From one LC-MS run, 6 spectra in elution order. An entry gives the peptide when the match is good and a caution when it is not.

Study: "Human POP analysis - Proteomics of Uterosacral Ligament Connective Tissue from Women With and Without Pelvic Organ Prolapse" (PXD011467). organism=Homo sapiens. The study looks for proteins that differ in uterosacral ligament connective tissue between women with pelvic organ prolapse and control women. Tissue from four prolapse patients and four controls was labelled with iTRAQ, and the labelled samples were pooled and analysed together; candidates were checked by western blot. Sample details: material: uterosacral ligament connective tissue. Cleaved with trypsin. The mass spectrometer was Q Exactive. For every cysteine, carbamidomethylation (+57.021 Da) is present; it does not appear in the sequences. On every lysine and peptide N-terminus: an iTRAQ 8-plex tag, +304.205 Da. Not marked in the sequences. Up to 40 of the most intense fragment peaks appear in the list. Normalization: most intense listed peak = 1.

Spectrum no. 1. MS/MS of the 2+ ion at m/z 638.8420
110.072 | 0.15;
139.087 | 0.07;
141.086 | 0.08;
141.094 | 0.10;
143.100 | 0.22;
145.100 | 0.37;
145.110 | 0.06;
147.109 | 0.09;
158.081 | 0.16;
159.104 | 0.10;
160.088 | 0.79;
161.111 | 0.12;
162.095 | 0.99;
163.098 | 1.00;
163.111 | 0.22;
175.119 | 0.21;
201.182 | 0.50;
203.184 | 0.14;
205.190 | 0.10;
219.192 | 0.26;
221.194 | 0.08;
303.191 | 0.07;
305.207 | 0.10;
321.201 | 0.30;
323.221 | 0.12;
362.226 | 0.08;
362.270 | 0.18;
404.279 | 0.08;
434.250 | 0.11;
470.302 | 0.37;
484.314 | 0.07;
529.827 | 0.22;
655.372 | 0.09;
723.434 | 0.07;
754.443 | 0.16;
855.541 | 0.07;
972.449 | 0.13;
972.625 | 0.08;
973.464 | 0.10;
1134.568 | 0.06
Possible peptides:
1) EETTSHLR, very likely, 90%
Marked peaks: y1 = 175.119; b1 = 434.250; immonium H = 110.072

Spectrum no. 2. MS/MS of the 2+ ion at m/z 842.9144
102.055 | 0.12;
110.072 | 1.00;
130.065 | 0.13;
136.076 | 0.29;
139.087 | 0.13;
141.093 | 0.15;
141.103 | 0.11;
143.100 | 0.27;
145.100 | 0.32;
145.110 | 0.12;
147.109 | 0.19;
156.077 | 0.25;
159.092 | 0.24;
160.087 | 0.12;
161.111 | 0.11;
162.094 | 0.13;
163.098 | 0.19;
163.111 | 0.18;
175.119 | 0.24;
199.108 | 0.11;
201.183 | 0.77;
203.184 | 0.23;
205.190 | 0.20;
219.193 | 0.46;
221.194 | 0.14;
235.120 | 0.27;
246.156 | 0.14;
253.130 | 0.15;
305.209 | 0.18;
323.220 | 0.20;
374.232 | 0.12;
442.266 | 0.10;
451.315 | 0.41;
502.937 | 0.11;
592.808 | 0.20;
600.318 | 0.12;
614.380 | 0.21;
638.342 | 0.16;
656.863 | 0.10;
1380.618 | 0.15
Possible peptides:
1) CEGFELHFWR, toss-up, 60%
2) other, toss-up, 40%
Marked peaks: y1 = 175.119; immonium E = 102.055; immonium H = 110.072; immonium W = 159.092

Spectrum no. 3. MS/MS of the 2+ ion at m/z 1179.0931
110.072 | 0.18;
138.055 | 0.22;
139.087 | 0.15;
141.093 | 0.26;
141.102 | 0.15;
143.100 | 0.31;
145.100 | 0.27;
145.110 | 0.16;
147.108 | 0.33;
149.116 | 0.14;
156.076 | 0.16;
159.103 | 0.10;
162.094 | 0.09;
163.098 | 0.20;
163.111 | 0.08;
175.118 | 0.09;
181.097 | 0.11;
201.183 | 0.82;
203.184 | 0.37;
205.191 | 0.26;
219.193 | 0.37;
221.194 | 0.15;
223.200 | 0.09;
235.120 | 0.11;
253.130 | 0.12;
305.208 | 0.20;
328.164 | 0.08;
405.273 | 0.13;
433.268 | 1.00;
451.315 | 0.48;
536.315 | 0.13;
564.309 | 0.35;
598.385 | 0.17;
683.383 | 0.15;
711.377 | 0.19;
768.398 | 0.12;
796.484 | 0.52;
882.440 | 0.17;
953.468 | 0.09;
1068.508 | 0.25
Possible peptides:
1) QMFGNADMNTFPTFK, near certain, 99%
Marked peaks: y1 = 451.315; y2 = 598.385; y4 = 796.484; b1 = 433.268; b2 = 564.309; b3 = 711.377; b4 = 768.398; b5 = 882.440; b6 = 953.468; b7 = 1068.508; a1 = 405.273; a2 = 536.315; a3 = 683.383

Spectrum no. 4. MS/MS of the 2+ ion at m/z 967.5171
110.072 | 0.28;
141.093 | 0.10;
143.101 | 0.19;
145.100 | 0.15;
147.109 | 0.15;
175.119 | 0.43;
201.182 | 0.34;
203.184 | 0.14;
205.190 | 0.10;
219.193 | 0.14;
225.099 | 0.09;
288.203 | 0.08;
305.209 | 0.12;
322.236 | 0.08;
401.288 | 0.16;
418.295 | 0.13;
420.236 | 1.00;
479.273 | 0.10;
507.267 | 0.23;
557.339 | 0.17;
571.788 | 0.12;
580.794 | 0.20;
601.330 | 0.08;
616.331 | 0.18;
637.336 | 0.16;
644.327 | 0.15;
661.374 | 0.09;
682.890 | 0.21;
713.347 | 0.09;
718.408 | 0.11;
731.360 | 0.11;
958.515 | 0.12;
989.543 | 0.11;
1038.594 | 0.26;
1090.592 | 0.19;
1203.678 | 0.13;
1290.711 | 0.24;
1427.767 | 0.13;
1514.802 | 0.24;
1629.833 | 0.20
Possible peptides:
1) DSHSLTTNIMEILR, near certain, 99%
Marked peaks: y1 = 175.119; y2 = 288.203; y3 = 401.288; y5 = 661.374; y8 = 989.543; y9 = 1090.592; y10 = 1203.678; y11 = 1290.711; y12 = 1427.767; y13 = 1514.802; b1 = 420.236; b2 = 507.267; b3 = 644.327; b4 = 731.360; b8^2 = 580.794; b9^2 = 637.336; b4-18 = 713.347; b8-18^2 = 571.788; b12-17 = 1629.833; a2 = 479.273; a3 = 616.331; precursor-18^2 = 958.515; internal-SH = 225.099; immonium H = 110.072

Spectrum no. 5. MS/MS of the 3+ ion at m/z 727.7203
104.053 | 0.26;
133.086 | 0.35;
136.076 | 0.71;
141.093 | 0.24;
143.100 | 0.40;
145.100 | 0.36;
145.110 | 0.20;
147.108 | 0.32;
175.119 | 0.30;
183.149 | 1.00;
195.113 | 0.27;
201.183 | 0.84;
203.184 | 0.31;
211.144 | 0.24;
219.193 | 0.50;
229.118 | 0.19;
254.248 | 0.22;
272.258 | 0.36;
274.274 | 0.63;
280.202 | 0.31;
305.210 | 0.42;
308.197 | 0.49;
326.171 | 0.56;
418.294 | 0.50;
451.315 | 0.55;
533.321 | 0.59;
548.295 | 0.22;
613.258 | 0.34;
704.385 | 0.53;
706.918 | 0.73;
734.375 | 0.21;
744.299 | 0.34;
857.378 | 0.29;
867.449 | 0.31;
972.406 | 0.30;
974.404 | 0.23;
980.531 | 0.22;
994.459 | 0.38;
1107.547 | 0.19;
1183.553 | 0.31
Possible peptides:
1) QDWMELFIDTFK, very likely, 90%
Marked peaks: y1 = 451.315; b2 = 548.295; b3 = 734.375; b5 = 994.459; b6 = 1107.547; immonium M = 104.053; whole tag = 305.210

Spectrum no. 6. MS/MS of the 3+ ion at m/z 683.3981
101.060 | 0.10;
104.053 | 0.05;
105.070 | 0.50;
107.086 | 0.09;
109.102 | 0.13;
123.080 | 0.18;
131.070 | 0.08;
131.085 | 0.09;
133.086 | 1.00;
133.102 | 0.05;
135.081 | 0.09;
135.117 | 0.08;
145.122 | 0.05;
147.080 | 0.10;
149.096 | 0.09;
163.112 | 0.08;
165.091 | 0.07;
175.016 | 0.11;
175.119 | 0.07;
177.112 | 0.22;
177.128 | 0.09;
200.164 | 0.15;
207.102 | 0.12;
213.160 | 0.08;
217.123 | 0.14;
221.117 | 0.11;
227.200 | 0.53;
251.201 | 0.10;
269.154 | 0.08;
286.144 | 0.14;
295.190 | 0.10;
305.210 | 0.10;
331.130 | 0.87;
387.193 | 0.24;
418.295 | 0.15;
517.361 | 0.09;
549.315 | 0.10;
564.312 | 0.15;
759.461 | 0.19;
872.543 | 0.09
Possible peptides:
1) LVQNIIQTAVDQFVR, very likely, 90%
Marked peaks: y1 = 175.119; y4 = 549.315; b1 = 418.295; b2 = 517.361; b4 = 759.461; b5 = 872.543; whole tag = 305.210